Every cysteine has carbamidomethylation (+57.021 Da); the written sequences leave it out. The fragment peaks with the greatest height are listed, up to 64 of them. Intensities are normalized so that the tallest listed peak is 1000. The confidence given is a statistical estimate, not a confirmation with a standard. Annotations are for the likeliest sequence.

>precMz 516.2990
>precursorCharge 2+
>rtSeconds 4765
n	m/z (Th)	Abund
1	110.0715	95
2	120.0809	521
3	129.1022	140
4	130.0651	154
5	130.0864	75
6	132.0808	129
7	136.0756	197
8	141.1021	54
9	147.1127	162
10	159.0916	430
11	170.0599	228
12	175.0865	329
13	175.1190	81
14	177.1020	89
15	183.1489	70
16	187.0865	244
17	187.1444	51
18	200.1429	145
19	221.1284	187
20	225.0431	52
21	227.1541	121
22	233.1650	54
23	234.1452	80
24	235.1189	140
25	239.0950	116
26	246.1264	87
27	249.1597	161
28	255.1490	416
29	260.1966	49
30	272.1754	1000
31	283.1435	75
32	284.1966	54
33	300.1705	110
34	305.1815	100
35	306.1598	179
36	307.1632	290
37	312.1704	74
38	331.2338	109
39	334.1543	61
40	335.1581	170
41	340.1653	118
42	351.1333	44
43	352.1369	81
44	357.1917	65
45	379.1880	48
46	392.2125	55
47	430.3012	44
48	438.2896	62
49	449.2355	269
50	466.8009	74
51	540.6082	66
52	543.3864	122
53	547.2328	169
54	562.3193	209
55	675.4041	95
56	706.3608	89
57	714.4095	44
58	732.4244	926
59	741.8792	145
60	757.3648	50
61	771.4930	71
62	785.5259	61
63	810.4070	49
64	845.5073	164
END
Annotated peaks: y1 +K 147.1127, y2 +S 234.1452, y3 +A 305.1815, y4 +S 392.2125, y5 +G 449.2355, y6 +L 562.3193, y7 +L 675.4041, y8 +G 732.4244, y9 +I 845.5073, b2 +WI 300.1705, b3 +G 357.1917, y1-H2O 129.1022, y1-NH3 130.0864, y8-H2O 714.4095, a2 272.1754, internal IGL 284.1966, Imm-W 159.0916
Call: WIGLLGSASK
ID confidence: 99%
Modifications: none | Elemental formula: C48H78N12O13 | Precursor error: +2.2 ppm | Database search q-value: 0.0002 | Residues the ladder does not order: none

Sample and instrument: Species: Phaffia rhodozyma. Sample details: strain: CBS 6938; genotype: wild type; material: cells; time: 12 h culture; extract: K-ε-GG ubiquitin remnant peptide enrichment. Peptides were produced with trypsin as the protease. The peptide ions were fragmented by HCD; the mass spectrometer was Q Exactive HF-X.